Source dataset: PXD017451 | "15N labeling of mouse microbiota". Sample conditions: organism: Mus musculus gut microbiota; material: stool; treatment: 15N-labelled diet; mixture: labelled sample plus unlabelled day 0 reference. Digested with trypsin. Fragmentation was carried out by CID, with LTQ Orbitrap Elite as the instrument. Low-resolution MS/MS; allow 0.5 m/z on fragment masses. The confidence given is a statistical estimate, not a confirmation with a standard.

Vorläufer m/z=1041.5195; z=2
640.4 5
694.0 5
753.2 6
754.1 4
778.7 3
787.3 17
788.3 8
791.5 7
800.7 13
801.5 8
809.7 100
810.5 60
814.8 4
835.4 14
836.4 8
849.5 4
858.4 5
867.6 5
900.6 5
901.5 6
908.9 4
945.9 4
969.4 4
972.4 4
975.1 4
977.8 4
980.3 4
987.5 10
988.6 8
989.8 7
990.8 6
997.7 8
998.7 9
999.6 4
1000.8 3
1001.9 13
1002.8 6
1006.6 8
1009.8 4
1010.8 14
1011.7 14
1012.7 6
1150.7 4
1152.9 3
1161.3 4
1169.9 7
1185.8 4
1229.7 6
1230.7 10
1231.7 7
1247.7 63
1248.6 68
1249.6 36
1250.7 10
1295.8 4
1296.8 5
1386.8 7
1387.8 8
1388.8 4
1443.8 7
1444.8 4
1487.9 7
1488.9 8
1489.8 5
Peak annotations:
640.4: y5
787.3: y6
788.3: y6 isotope
800.7: y13-H2O(2+)
809.7: y13(2+)
835.4: b7
836.4: b7 isotope
900.6: y7
969.4: y8-H2O
987.5: y8
988.6: y8 isotope
1150.7: y9
1229.7: y10-H2O
1230.7: y10-NH3
1231.7: y10-NH3 isotope
1247.7: y10
1295.8: b11
1386.8: y11-NH3
Proposed peptide: TFTDLTRPYSIFSYNTR
Conf.: almost certain
Modifications: none | Elemental formula: C95H140N24O29 | Share of listed intensity explained: 41% | Bond coverage: 7 of 16 | Measured neutral mass: 2081.024 Da